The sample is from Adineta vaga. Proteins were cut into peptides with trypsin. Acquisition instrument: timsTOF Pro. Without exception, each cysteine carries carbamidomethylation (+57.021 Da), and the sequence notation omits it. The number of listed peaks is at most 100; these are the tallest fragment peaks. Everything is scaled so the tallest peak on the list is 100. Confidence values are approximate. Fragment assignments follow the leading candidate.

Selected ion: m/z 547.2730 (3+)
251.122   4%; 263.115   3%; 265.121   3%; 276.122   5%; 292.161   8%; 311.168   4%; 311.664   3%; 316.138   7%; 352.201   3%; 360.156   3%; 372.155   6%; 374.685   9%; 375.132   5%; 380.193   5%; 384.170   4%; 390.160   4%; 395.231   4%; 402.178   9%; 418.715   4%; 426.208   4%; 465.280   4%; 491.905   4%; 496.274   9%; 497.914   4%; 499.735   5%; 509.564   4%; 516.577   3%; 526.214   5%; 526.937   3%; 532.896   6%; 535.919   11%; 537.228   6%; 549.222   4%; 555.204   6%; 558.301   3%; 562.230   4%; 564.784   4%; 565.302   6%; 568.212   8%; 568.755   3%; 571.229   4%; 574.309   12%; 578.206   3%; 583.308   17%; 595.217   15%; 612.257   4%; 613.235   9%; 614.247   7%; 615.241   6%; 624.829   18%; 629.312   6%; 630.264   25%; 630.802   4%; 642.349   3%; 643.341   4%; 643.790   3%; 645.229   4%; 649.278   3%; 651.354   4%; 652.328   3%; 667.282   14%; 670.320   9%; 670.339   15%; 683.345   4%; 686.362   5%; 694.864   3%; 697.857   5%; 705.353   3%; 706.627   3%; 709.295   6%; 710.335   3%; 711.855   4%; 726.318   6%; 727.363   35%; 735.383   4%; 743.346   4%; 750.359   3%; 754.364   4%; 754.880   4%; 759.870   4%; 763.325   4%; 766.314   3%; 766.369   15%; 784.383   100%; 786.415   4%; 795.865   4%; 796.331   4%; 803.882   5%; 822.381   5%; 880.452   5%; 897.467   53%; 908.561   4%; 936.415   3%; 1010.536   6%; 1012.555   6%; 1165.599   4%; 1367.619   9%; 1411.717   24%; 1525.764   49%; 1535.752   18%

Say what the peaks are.
395.231 y3 +FTK
496.274 y4 +T
583.308 y5 +S
292.161 y5^2+
670.339 y6 +S
727.363 y7 +G
784.383 y8 +G
897.467 y9 +L
574.309 y11^2+ +HI
624.829 y12^2+ +T
1411.717 y13 +Y
1525.764 y14 +N
630.264 b5
743.346 b6 +I
565.302 y5-18
652.328 y6-18
710.335 y7-17
766.369 y8-18
697.857 y13-17^2+
754.880 y14-17^2+
375.132 b3-17
612.257 b5-18
613.235 b5-17
726.318 b6-17
352.201 internal THI
402.178 internal YTH
465.280 internal THIL

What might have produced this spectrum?
NNYTHILGGSSTFTK
Confidence: almost certain, 99%

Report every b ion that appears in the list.
b5 and b6.

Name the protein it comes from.
Electron transfer flavoprotein subunit alpha (VCS650_LOCUS15428, A0A814HSD8, Adineta steineri), residues 108 to 122 (other genes whose proteins hold it: 11).